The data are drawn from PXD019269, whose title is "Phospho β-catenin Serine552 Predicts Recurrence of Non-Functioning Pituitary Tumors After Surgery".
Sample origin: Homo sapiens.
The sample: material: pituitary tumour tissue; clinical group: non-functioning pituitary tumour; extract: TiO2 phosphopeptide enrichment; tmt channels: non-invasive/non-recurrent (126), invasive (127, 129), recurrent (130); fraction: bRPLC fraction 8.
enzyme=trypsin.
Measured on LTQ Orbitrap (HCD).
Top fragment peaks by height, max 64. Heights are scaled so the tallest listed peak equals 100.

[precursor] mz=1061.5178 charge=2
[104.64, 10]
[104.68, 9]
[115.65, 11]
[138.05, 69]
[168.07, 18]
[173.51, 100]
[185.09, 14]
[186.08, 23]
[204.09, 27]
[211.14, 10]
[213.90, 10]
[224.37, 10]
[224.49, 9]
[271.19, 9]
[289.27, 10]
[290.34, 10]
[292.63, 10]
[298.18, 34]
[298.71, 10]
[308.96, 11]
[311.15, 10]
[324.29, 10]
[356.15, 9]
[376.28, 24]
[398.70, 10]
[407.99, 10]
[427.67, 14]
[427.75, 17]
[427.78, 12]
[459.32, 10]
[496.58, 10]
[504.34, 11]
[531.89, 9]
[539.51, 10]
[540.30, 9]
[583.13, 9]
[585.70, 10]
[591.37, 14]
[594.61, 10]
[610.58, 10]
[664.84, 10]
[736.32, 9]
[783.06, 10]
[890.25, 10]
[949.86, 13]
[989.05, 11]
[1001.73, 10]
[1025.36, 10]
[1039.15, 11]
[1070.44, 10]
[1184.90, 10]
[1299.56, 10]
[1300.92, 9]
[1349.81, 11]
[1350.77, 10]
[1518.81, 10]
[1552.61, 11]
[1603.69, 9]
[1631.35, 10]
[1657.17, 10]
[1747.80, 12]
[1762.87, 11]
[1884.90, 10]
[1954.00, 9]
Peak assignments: y1 = 376.28, y2 = 504.34, y3 = 591.37, b2 = 185.09, b3 = 298.18, b5 = 540.30
ID: SPLIESTANM[Oxidation]DNNQSQK[TMT6plex], 85%; anything else, 15%
Elemental formula: C83[13C]4H145N24[15N]O34S
Theoretical neutral mass: 2121.0211 Da
Error: -0.0 ppm
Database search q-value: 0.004
Protein's organism: Homo sapiens
Measured neutral mass: 2121.021 Da